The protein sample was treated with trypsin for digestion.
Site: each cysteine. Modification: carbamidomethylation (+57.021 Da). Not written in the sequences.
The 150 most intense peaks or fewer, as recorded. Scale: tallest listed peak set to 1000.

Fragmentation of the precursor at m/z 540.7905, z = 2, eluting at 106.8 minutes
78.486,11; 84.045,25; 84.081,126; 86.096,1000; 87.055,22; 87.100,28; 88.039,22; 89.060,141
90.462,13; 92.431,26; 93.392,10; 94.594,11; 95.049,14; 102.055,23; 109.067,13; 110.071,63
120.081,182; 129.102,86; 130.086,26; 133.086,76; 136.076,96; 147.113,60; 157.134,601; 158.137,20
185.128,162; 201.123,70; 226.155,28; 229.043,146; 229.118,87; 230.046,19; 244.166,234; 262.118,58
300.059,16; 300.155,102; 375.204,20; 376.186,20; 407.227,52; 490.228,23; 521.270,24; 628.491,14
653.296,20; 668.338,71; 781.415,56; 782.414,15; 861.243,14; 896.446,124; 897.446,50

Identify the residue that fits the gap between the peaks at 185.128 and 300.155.
The difference is 115.027, which corresponds to aspartate (D), residue mass 115.027.

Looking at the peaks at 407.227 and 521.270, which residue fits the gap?
The gap equals 114.043 and corresponds to asparagine (N), which has a residue mass of 114.043.

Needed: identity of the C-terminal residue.
K (lysine).

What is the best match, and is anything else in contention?
ALDLFNYPK
Estimated confidence: firm
Next best: nothing close

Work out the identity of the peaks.
- Imm-K-NH3, 84.081
- Imm-L/I, 86.096
- Imm-N, 87.055
- Imm-L/I isotope, 87.100
- Imm-D, 88.039
- Imm-F, 120.081
- y1-H2O, 129.102
- y1-NH3, 130.086
- Imm-Y, 136.076
- y1, 147.113
- a2, 157.134
- a2 isotope, 158.137
- b2, 185.128
- internal-LD-CO, 201.123
- y2-H2O, 226.155
- internal-LD, 229.118
- y2, 244.166
- internal-FN, 262.118
- b3, 300.155
- internal-LFN, 375.204
- internal-DLF, 376.186
- y3, 407.227
- internal-DLFN, 490.228
- y4, 521.270
- y5, 668.338
- y6, 781.415
- y6 isotope, 782.414
- y7, 896.446
- y7 isotope, 897.446

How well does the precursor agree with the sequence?
The mass error is +1.2 ppm, as the calculated m/z is 540.7898.

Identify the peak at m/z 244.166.
The peak at m/z 244.166 belongs to y2, i.e. the last 2 residues (PK), charge 1+.

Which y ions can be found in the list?
y1, y2, y3, y4, y5, y6 and y7.

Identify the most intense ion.
m/z 86.096: Imm-L/I, the immonium ion of leucine or isoleucine.